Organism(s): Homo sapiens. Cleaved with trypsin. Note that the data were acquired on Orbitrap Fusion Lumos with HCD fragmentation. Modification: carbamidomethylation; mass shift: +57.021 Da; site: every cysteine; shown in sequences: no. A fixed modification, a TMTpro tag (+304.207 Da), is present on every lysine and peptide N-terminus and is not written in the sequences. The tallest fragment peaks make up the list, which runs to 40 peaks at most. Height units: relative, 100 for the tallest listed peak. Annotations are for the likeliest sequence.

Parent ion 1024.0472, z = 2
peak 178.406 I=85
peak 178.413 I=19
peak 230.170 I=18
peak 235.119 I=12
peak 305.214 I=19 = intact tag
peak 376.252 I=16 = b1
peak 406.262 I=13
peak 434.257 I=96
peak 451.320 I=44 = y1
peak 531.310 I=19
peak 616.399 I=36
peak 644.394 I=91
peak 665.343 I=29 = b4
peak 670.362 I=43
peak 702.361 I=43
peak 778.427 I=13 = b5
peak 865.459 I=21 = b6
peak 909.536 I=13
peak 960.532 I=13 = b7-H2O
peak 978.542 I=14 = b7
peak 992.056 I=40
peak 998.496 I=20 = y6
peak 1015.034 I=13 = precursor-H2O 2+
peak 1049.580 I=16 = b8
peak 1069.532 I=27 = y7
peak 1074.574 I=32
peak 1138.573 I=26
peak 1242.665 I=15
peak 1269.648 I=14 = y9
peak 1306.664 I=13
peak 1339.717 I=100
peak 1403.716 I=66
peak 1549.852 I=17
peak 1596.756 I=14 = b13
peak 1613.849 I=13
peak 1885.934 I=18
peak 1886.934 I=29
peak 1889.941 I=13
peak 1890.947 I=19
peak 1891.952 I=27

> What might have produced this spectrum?
ASSDLSIASSEEDK
Match probability: 90%
Lower-ranked matches: none